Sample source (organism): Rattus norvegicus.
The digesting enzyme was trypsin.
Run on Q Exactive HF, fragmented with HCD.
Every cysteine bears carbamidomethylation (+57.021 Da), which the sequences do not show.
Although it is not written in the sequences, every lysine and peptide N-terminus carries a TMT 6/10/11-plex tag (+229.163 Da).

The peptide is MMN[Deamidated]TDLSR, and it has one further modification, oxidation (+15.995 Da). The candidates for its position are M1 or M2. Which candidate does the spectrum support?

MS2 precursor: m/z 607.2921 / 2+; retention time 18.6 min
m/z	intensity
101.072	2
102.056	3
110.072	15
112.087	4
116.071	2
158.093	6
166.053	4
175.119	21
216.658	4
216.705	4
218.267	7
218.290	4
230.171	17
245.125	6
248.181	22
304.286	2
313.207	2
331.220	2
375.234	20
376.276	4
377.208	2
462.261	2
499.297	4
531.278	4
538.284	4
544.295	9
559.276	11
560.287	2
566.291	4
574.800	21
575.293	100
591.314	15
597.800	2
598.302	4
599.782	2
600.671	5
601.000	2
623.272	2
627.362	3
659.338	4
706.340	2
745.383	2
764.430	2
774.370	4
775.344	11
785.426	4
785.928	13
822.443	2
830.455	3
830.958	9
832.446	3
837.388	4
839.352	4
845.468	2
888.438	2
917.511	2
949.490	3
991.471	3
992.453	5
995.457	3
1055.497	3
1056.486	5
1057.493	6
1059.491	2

Placement on M1 fits b1 at 377.208 and y7 at 837.388; placement on M2 does not. The site turns out to be M1: M[Oxidation]MN[Deamidated]TDLSR.

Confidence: confident
Annotated peaks:
imm. R-NH3	112.09
y1-NH3	158.09
y1	175.12
cleaved tag	230.17
y2-NH3	245.13
y3	375.23
b1	377.21
b3-CH4SO	559.28
prec-CH4SO++	575.29
y5	591.31
b3	623.27
y6	706.34
y7	837.39
b5	839.35
b6-CH4SO	888.44